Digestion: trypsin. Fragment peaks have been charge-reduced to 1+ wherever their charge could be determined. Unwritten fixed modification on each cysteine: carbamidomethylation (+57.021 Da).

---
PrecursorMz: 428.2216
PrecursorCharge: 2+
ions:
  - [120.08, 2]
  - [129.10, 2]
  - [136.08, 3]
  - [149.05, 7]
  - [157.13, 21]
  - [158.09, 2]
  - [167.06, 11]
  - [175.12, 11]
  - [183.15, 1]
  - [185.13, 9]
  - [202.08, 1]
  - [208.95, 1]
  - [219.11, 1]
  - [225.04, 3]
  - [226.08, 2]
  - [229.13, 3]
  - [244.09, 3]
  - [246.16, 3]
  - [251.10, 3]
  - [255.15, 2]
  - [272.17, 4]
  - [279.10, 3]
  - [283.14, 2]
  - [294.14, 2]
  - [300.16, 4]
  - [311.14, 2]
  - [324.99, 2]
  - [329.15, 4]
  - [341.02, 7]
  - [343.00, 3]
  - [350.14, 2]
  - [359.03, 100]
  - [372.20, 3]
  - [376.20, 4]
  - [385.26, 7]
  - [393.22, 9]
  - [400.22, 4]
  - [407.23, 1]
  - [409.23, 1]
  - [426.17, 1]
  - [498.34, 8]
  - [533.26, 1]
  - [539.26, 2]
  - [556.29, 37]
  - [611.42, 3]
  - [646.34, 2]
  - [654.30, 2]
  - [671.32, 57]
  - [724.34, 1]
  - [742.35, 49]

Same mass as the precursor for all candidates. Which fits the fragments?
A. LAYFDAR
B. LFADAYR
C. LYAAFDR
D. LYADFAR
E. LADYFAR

Answer: E (LADYFAR).

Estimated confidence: 0.99
Annotation: 671.32 is y5, 742.35 is y6, 556.29 is y4, 157.13 is a2, 175.12 is y1, 185.13 is b2, 393.22 is y3, 376.20 is y3-NH3, 300.16 is b3, 251.10 is internal DY-CO, 229.13 is y2-NH3, 136.08 is Imm-Y, 246.16 is y2, 279.10 is internal DY, 539.26 is y4-NH3, 120.08 is Imm-F, 350.14 is internal ADY, 158.09 is y1-NH3, 426.17 is internal DYF, 724.34 is y6-H2O, 219.11 is internal FA